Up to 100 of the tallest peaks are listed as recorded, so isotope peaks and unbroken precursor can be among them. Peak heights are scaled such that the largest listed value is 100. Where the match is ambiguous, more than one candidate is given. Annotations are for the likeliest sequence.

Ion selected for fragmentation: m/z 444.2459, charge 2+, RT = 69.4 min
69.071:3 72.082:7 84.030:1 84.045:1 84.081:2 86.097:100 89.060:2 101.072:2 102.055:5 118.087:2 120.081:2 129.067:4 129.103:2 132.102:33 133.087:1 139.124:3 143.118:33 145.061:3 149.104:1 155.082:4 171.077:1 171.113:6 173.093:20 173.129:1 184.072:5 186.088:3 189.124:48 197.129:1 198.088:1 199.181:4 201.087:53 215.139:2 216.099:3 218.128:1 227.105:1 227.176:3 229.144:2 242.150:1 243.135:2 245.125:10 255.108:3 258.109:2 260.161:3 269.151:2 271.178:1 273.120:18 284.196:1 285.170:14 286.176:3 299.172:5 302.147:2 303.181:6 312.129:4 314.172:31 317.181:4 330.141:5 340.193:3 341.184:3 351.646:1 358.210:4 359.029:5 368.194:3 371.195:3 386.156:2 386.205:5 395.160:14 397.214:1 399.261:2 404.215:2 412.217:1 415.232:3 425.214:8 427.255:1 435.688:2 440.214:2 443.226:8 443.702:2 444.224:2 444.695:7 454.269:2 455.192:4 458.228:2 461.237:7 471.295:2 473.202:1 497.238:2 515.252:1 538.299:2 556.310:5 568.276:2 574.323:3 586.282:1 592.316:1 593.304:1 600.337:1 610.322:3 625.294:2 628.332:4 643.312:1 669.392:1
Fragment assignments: 84.045 Imm-E-H2O; 86.097 Imm-L/I; 101.072 internal GA-CO; 102.055 Imm-E; 129.067 internal GA; 132.102 y1; 145.061 internal GS; 171.113 y2-H2O; 173.093 a2; 186.088 internal GAG; 189.124 y2; 198.088 internal SGA-H2O; 199.181 internal IL-CO; 201.087 b2; 215.139 internal EI-CO; 216.099 internal SGA; 227.176 internal IL; 242.150 y3-H2O; 243.135 internal EI; 260.161 y3; 273.120 internal GSGA; 284.196 internal ILG; 299.172 y4-H2O; 314.172 b3; 317.181 y4; 386.205 y5-H2O; 399.261 a4; 404.215 y5; 427.255 b4; 461.237 y6; 556.310 y7-H2O; 574.323 y7; 600.337 a7; 610.322 b7-H2O; 628.332 b7; 669.392 y8-H2O
Likeliest peptide: AEILGSGAGI (confident)
Chemical formula: C38H66N10O14
Theoretical neutral mass: 886.4760 Da
Mass error: +1.4 ppm
Cleavages seen: 8 of 9
Protein match: Sphingosine-1-phosphate phosphatase 1 (SGPP1, Q9BX95)
Residues: 320-329
Order not fixed by the main ion series: A1-E2

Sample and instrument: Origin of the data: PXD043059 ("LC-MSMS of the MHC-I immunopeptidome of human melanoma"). Sampled organism(s): Homo sapiens. Sample details: extract: MHC class I immunoprecipitated peptides. The peptides were analyzed without enzymatic digestion. For these measurements the instrument was orbitrap.